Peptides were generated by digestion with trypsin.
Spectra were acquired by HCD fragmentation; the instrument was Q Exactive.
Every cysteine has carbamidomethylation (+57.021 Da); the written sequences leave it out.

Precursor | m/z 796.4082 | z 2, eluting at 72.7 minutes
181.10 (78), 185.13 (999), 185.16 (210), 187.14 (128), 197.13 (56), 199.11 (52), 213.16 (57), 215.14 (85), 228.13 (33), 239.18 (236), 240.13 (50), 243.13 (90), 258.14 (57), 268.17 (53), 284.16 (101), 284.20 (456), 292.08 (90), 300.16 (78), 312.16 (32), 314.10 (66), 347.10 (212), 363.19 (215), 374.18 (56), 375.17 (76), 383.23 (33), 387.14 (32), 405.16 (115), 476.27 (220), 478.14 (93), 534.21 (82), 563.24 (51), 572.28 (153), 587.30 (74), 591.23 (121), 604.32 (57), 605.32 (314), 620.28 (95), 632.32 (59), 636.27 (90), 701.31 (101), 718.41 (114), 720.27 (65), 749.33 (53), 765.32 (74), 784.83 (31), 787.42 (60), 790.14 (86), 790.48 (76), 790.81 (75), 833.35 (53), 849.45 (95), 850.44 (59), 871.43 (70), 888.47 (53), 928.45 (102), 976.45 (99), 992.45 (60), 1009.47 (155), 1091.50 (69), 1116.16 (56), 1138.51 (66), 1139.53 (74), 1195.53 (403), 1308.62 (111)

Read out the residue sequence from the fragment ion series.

The uncharged mass of the precursor at m/z 796.4082 (2+) is 1590.802 Da.

y series, read from the C-terminus, beginning at water plus a proton (19.018):
y? 363.19: +344.17 = a gap, left open
y? 476.27: +113.08 = L/I
y? 605.32: +129.05 = E
y? 718.41: +113.09 = L/I
y? 849.45: +131.04 = M
y? 1009.47: +160.02 = C(+57.02)
y? 1138.51: +129.04 = E
y? 1195.53: +57.02 = G
y? 1308.62: +113.09 = L/I
Spacing between the final y ion and MH+: 283.19 = a gap, left open

b series, N-terminal residue first, counted from a proton (1.007):
b2 185.13: +184.12 = a gap that could be A + L/I
b3 284.20: +99.07 = V

Together the steps give [gap 184.12]VLGECMLEL[gap 344.17], with each open stretch written as its mass. L = Leu or Ile.

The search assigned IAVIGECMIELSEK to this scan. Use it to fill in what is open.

IA accounts for the 184.12 gap (calc. 184.121).
SEK accounts for the 344.17 gap (calc. 344.170).
The whole peptide comes to 1590.800 Da, against 1590.802 measured.

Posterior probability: 99%
Annotated peaks: 363.19 y3; 476.27 y4; 605.32 y5; 718.41 y6; 849.45 y7; 1009.47 y8; 1138.51 y9; 1195.53 y10; 1308.62 y11; 185.13 b2; 284.20 b3; 258.14 y2-H2O; 587.30 y5-H2O; 992.45 y8-NH3; 185.16 internal VI-CO; 213.16 internal VI; 215.14 internal IE-CO; 243.13 internal IE; 292.08 internal CM; 300.16 internal IGE; 347.10 internal GEC; 374.18 internal MIE; 405.16 internal CMI; 478.14 internal GECM; 534.21 internal ECMI